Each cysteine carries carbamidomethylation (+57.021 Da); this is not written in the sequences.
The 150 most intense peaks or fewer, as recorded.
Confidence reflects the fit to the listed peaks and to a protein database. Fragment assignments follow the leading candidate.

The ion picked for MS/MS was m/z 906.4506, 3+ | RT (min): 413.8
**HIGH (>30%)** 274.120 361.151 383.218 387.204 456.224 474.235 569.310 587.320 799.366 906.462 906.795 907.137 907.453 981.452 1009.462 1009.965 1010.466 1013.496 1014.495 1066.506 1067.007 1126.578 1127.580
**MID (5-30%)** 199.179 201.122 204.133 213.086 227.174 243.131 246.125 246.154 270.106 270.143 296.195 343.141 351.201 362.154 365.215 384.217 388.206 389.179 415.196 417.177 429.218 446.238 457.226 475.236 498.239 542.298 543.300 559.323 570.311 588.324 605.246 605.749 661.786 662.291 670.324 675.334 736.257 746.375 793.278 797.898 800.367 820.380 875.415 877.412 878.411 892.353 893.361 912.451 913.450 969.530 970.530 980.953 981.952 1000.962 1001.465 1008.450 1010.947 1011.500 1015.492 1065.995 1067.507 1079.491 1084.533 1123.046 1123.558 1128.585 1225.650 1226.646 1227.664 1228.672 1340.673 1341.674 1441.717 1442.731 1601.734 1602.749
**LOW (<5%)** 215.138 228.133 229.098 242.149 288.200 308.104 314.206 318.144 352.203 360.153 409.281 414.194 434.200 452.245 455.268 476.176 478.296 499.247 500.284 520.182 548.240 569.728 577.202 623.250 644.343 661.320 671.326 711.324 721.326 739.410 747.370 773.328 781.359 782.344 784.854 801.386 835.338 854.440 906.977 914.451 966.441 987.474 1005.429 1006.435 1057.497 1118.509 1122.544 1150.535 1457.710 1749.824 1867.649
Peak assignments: 199.179 int. LL-CO, 201.122 b2+, 213.086 int. PD, 215.138 int. LT, 227.174 int. LL, 243.131 int. IE, 246.125 int. LC-CO, 246.154 y2+, 270.106 int. GPD, 274.120 int. LC, 296.195 int. VLT-H2O, 308.104 int. FC, 314.206 int. VLT, 343.141 b3-H2O+, 360.153 int. PDF, 361.151 b3+, 362.154 b3+ 13C, 383.218 y3+, 387.204 int. LCL, 388.206 int. LCL 13C, 417.177 int. GPDF, 446.238 a4+, 456.224 b4-H2O+, 457.226 b4-H2O+ 13C, 474.235 b4+, 475.236 b4+ 13C, 476.176 int. CTDV, 498.239 y4+, 499.247 y4+ 13C, 500.284 int. LCLL, 520.182 int. PDFC, 559.323 a5+, 569.310 b5-H2O+, 570.311 b5-H2O+ 13C, 587.320 b5+, 588.324 b5+ 13C, 670.324 y6+, 671.326 y6+ 13C, 736.257 int. PDFCTD, 739.410 b7-H2O+, 781.359 y7-H2O+, 782.344 y7-NH3+, 799.366 y7+, 800.367 y7+ 13C, 801.386 y14++, 912.451 y8+, 913.450 y8+ 13C, 914.451 y8+ 13C2, 980.953 y17++, 981.452 y17++ 13C, 981.952 y17++ 13C2, 1009.462 y18++, 1009.965 y18++ 13C, 1010.466 y18++ 13C2, 1013.496 y9+, 1014.495 y9+ 13C, 1015.492 y9+ 13C2, 1057.497 y19-NH3++, 1065.995 y19++, 1066.506 y19++ 13C, 1067.007 y19++ 13C2, 1067.507 y19++ 13C3, 1122.544 y20++, 1126.578 y10+, 1127.580 y10+ 13C, 1128.585 y10+ 13C2, 1225.650 y11+, 1226.646 y11+ 13C, 1340.673 y12+, 1341.674 y12+ 13C, 1441.717 y13+, 1442.731 y13+ 13C, 1601.734 y14+, 1602.749 y14+ 13C
First choice: SLCLLLGPDFCTDVLTIETADHAR (prob. 99%)
Formula: C117H189N31O39S2 | Monoisotopic mass: 2716.3200 Da | Measured neutral mass: 2716.330 Da | Stretches of unproven order: S1-L2, P8-F10, T19-A20, A23-R24

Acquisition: Sampled organism(s): Trichoplax sp. H2. Sample conditions: material: whole animals. Peptides were produced with trypsin as the protease. Instrument: Q Exactive; fragmentation: HCD.